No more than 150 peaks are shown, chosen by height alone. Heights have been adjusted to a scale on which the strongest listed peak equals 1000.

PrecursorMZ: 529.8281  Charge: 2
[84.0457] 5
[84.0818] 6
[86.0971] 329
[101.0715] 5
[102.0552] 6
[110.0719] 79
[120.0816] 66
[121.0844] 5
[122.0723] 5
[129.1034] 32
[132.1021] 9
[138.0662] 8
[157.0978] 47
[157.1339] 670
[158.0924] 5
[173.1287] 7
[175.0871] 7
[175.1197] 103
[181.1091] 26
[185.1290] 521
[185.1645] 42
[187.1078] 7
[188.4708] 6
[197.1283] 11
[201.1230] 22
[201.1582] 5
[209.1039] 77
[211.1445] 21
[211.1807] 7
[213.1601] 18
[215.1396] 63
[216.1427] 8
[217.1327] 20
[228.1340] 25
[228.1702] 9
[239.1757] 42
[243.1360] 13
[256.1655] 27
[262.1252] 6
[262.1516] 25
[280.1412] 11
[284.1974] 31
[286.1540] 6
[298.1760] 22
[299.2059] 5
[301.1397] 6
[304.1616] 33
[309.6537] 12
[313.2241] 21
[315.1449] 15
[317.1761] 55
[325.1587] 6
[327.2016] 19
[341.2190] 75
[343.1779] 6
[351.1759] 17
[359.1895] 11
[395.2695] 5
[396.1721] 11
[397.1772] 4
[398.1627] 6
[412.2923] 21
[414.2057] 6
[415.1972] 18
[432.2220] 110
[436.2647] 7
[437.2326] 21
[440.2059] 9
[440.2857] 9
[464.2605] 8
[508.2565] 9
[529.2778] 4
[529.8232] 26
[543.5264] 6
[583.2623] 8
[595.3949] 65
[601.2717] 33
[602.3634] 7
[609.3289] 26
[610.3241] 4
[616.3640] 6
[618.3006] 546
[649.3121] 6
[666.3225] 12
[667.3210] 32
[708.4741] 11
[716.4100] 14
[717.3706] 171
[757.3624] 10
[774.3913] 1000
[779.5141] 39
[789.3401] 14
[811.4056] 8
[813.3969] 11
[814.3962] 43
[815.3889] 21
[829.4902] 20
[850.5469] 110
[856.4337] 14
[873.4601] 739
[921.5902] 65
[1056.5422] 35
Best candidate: HAAALPPLLR
Confidence: near certain, 99%
Molecular formula: C49H83N15O11; Monoisotopic mass: 1057.6396 Da; Share of listed intensity explained: 16%; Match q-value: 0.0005; Protein match: Divergent protein kinase domain 1B (DIPK1B, Q5VUD6); Residues: 240-249; Organism: Homo sapiens; Precursor neutral mass: 1057.642 Da; Order not shown by the fragments: P6-L9
Ion assignments: 86.0971 immonium L/I; 110.0719 immonium H; 158.0924 y1-NH3; 175.1197 y1; 181.1091 a2; 209.1039 b2; 280.1412 b3; 351.1759 b4; 436.2647 a5; 464.2605 b5; 595.3949 y5; 708.4741 y6; 779.5141 y7; 850.5469 y8; 921.5902 y9
Probable second peptide in the scan: AIVGVWQER/2 at m/z 529.29, with 185.1290 b2; 284.1974 b3; 304.1616 y2; 341.2190 b4; 432.2220 y3; 440.2857 b5; 618.3006 y4; 717.3706 y5; 774.3913 y6; 873.4601 y7

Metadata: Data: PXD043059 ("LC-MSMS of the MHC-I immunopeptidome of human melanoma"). Taxon: Homo sapiens. The sample: extract: MHC class I immunoprecipitated peptides. Take into account that no protease digestion was applied to these peptides. Acquisition was done on orbitrap.